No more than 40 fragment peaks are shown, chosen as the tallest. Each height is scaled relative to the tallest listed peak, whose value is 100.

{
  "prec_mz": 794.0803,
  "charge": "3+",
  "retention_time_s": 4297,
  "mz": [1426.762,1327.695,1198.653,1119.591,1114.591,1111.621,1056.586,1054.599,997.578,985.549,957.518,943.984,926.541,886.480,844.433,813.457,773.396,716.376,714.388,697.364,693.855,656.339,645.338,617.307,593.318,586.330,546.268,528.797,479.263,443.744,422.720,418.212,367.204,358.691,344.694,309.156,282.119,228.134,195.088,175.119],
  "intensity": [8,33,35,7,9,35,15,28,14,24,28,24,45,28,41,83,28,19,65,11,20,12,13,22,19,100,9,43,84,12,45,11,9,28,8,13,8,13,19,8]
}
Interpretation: GHSVLPLEEAVEGFKEQIQNR
Posterior probability: 0.90
Mods: none; Elemental formula: C104H166N30O34; Error: +0.3 ppm; Matched intensity: 7%; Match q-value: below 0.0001; Species: Mus musculus; Precursor neutral mass: 2379.219 Da
Labelled peaks:
y1+: 175.119
b2+: 195.088
b3+: 282.119
y16++: 943.984
b11-H2O+: 1114.591
y9+: 1119.591

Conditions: Biological source: Mus musculus. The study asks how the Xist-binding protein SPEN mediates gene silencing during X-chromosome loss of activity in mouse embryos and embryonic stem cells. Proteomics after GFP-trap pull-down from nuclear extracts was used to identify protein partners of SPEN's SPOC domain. Proteins were proteolysed with trypsin. Data were collected with HCD fragmentation on Q Exactive HF-X.